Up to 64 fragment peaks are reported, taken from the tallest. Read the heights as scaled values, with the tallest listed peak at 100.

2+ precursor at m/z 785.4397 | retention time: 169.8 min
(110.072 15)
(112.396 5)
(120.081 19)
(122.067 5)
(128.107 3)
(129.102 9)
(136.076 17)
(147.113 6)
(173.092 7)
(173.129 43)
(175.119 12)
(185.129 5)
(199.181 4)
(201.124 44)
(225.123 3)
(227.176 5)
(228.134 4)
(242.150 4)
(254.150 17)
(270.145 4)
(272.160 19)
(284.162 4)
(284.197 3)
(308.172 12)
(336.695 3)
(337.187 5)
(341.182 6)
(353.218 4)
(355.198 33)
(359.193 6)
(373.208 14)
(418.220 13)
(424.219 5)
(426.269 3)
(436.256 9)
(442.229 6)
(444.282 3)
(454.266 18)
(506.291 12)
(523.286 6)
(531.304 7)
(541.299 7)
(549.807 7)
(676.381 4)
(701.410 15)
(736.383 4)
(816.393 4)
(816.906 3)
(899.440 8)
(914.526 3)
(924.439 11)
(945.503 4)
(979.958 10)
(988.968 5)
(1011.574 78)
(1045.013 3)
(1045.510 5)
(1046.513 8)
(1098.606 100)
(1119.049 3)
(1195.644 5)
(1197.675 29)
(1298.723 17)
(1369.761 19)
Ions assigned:
ion	m/z
y1	175.119
y3	418.220
y4	531.304
y6	701.410
y8	914.526
y9	1011.574
y9²⁺	506.291
y10	1098.606
y10²⁺	549.807
y11	1197.675
y12	1298.723
y13	1369.761
b2	201.124
b3	272.160
b4	373.208
y13-H2O²⁺	676.381
b3-H2O	254.150
b4-H2O	355.198
b5-H2O	454.266
b6-H2O	541.299
a2	173.129
int(AT)	173.092
int(LI-CO)	199.181
int(LI)	227.176
int(VSP)	284.162
int(GLI)	284.197
int(ATVS)	359.193
Peptide call: TVATVSPNVGLIGWR, 99%
Modified residues: none
Molecular formula: C71H116N20O20
Precursor error: -1.7 ppm
Matched intensity: 70%
Cleavages seen: 10 of 14
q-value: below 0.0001
Protein's organism: Drosophila melanogaster
Measured neutral mass: 1568.865 Da
Order not shown by the fragments: T1-V2, N8-V9, G10-L11, G13-W14

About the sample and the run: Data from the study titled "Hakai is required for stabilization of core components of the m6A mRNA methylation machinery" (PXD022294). In terms of species, the sample is from Drosophila melanogaster. Proteins were digested with trypsin. The spectra come from Q Exactive Plus, and fragmentation was by HCD.